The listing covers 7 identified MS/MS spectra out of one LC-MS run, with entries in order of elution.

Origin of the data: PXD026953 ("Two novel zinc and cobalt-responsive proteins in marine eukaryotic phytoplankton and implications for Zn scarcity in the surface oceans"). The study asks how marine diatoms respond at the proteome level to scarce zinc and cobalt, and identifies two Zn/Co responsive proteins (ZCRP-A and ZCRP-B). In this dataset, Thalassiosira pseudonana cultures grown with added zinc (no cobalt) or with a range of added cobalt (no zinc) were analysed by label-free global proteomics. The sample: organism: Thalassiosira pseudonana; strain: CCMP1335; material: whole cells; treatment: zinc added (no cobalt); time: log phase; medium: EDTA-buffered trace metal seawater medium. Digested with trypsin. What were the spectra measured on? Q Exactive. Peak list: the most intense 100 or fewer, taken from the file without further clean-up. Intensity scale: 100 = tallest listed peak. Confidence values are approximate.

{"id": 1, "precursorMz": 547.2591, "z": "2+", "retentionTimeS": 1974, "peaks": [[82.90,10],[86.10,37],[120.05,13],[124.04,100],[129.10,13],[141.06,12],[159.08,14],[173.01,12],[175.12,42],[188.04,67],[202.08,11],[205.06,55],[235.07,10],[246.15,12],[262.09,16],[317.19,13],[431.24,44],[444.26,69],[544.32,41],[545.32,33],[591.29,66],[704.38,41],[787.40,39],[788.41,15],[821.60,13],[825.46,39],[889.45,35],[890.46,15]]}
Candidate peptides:
1) GM(ox)GQIM(ox)PTAR (confident)
Backbone bonds with an ion: 7 of 9
Ions assigned:
175.12 y1
246.15 y2
444.26 y4
591.29 y5
704.38 y6
889.45 y8
205.06 b2
262.09 b3
825.46 y8-CH4SO
141.06 b2-CH4SO
86.10 L/I immonium
890.46 y8 iso1
Another precursor seems to contribute: ASM(ox)NEINAAR (2+, m/z 546.76): b2 159.08, y3 317.19, y4 431.24, y5 544.32, y7 787.40

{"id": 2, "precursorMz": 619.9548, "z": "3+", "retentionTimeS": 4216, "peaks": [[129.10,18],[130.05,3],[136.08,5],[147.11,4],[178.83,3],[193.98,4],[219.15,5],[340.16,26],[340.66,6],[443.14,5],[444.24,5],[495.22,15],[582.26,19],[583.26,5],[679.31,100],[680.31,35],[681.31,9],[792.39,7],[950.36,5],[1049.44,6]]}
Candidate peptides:
1) QSDEYKESVLPSSC(cam)TK (probable)
Backbone bonds with an ion: 5 of 15
Source protein: Transketolase (TKT2, B8BTR4)
Protein positions: 595-610
Ions assigned:
147.11 y1
495.22 y4
582.26 y5
679.31 y6
340.16 y6++
792.39 y7
129.10 y1-H2O
443.14 b4-NH3
950.36 b8-NH3
1049.44 b9-NH3
444.24 KESV internal
136.08 Y immonium
340.66 y6++ iso1
583.26 y5 iso1
680.31 y6 iso1
681.31 y6 iso2

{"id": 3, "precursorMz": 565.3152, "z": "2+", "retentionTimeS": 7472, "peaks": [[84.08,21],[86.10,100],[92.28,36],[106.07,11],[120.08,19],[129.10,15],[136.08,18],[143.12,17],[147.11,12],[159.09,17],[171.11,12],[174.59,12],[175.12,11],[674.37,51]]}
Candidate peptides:
1) GLVWPVTETK (probable)
Backbone bonds with an ion: 3 of 9
Source protein: very-long-chain (3R)-3-hydroxyacyl-CoA dehydratase (THAPS_6781, B5YMG6)
Protein positions: 261-270
Ions assigned:
147.11 y1
674.37 y6
171.11 b2
129.10 y1-H2O
143.12 a2
84.08 K-NH3 immonium
86.10 L/I immonium
159.09 W immonium

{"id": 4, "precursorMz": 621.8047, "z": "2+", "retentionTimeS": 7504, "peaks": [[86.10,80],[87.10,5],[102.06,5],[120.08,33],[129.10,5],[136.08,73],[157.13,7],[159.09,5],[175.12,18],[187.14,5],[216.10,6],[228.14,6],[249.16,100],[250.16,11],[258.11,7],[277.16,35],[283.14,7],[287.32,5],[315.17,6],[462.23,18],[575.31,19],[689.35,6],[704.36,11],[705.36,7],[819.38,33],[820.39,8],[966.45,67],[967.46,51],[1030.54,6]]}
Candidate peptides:
1) LYFDELSAER (confident)
Backbone bonds with an ion: 5 of 9
Source protein: Carbamoyl phosphate synthase arginine-specific large chain (THAPSDRAFT_40323, B8BZG0)
Protein positions: 1004-1013
Ions assigned:
175.12 y1
462.23 y4
704.36 y6
819.38 y7
966.45 y8
277.16 b2
249.16 a2
86.10 L/I immonium
102.06 E immonium
120.08 F immonium
136.08 Y immonium
87.10 L/I immonium iso1
250.16 a2 iso1
705.36 y6 iso1
820.39 y7 iso1
967.46 y8 iso1

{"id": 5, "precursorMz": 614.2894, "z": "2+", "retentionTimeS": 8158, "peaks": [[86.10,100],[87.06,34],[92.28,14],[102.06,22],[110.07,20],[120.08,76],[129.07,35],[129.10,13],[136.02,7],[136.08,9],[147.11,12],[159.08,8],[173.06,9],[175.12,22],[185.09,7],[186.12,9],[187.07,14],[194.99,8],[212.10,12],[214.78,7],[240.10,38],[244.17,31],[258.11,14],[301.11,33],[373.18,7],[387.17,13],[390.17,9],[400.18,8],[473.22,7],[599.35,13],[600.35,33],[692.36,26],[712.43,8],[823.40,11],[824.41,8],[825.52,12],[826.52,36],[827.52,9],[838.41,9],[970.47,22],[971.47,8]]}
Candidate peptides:
1) EQFMSVDFPK (confident)
Backbone bonds with an ion: 5 of 9
Source protein: Glutathione s-transferase (THAPSDRAFT_269866, B8LCI6)
Protein positions: 154-163
Ions assigned:
147.11 y1
244.17 y2
692.36 y6
823.40 y7
970.47 y8
258.11 b2
129.10 y1-H2O
240.10 b2-H2O
387.17 b3-H2O
102.06 a1
120.08 F immonium
824.41 y7 iso1
971.47 y8 iso1

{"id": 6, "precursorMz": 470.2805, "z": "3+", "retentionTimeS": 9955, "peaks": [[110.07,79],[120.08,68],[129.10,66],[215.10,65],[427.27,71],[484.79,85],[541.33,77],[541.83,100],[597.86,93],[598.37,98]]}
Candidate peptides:
1) VDILDAALLRPGR (probable)
Backbone bonds with an ion: 5 of 12
Ions assigned:
598.37 y5
427.27 y8++
484.79 y9++
541.33 y10++
597.86 y11++
215.10 b2
541.83 y10++ iso1

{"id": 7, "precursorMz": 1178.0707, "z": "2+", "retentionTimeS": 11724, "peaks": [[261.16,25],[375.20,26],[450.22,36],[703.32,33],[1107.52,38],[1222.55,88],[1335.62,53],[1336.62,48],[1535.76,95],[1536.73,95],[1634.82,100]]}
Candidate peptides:
1) LFNC(cam)SVVSIIDGGDSDILSSKE (probable)
Backbone bonds with an ion: 8 of 21
Source protein: Ribosomal protein eL8/eL30/eS12/Gadd45 domain-containing protein (THAPSDRAFT_29217, B8C7B0)
Protein positions: 89-110
Ions assigned:
450.22 y4
1107.52 y11
1222.55 y12
1335.62 y13
1535.76 y15
1634.82 y16
261.16 b2
375.20 b3
703.32 b6-H2O
1336.62 y13 iso1